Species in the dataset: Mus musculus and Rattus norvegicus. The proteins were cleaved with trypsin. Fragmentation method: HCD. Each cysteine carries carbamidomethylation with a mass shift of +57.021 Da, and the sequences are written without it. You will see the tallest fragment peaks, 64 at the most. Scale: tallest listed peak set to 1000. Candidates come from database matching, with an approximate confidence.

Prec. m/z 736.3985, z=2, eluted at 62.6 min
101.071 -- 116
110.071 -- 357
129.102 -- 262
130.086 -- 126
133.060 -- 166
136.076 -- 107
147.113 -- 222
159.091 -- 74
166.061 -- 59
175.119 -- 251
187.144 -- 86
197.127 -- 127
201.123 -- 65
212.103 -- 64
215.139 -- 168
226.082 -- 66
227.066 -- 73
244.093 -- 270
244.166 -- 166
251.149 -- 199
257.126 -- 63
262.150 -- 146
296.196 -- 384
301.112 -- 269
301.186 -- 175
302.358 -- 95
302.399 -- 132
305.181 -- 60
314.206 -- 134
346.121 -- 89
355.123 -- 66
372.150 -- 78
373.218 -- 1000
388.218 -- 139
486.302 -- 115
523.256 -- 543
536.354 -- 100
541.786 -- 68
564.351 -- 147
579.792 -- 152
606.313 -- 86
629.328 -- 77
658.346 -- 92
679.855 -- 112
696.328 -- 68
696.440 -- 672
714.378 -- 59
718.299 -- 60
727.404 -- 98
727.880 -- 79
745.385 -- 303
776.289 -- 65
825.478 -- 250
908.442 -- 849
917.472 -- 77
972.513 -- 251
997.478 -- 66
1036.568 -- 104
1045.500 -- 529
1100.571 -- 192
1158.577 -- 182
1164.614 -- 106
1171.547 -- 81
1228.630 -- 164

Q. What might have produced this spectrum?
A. LTVLHYSGNVSGPK [near certain]

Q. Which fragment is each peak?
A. immonium H 110.07; y1-H2O 129.10; y1-NH3 130.09; immonium Y 136.08; y1 147.11; a2 187.14; b2-H2O 197.13; internal-TV 201.12; b2 215.14; y2 244.17; internal-LH 251.15; b3-H2O 296.20; y3 301.19; b3 314.21; y4 388.22; y10²⁺ 523.26; a5 536.35; b5 564.35; y11²⁺ 579.79; b12-NH3²⁺ 606.31; y12²⁺ 629.33; y7 658.35; y13²⁺ 679.86; b6 727.40; p-NH3²⁺ 727.88; y8 745.39; y9 908.44; y10 1045.50; y11 1158.58; b12 1228.63

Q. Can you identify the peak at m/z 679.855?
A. Ion: y13²⁺. m/z: 679.855. Corresponds to the last 13 residues (TVLHYSGNVSGPK), charge 2+.

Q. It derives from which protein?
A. 480-kDa ankyrinG (Ank3, W6PPR4, Mus musculus), residues 2529 to 2542.

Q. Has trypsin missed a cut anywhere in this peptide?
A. Missed sites: 0.